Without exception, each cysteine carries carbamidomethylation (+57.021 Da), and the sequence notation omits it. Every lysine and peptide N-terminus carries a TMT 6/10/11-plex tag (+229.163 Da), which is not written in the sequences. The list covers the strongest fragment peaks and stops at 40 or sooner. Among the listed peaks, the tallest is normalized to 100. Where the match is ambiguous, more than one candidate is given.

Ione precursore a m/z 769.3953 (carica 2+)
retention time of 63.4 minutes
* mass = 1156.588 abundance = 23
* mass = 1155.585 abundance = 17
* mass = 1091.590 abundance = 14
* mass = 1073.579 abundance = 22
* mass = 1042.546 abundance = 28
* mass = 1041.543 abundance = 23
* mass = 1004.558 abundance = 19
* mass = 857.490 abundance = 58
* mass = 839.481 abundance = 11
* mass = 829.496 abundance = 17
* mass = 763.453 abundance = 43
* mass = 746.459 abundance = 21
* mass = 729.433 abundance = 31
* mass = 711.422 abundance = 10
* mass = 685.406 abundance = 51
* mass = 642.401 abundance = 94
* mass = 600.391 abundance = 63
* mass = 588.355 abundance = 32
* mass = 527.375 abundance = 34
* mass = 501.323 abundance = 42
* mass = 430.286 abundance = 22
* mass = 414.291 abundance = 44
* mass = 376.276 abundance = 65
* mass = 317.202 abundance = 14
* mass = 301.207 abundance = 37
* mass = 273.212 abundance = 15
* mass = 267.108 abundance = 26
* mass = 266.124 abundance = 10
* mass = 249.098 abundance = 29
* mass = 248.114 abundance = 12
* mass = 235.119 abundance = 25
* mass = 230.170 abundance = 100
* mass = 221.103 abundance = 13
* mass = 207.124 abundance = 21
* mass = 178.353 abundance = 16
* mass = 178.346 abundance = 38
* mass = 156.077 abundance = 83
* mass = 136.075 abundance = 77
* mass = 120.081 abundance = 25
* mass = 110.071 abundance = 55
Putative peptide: ALLDSQFSYQH
Match confidence: secure, 99%
Chemical formula: C67[13C]4H105N16[15N]O21
Precursor mass error: -1.0 ppm
Share of listed intensity explained: 57%
Bonds covered: 9 of 10
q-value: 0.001
Order not fixed by the main ion series: Y9-Q10
Marked peaks: 156.077 y1+; 301.207 b1+; 414.291 b2+; 527.375 b3+; 642.401 b4+; 729.433 b5+; 857.490 b6+; 1004.558 b7+; 1091.590 b8+; 266.124 y2-H2O+; 267.108 y2-NH3+; 711.422 b5-H2O+; 839.481 b6-H2O+; 1073.579 b8-H2O+; 273.212 a1+; 829.496 a6+; 110.071 immonium H; 120.081 immonium F; 136.075 immonium Y; 230.170 whole tag

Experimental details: The study covers Homo sapiens and Mus musculus. Recorded for this sample: material: patient-derived xenograft tumor; clinical group: ER-positive breast cancer; fraction: 04. Digestion of the proteins employed trypsin. The instrument in this experiment was LTQ Orbitrap; ions were fragmented by HCD.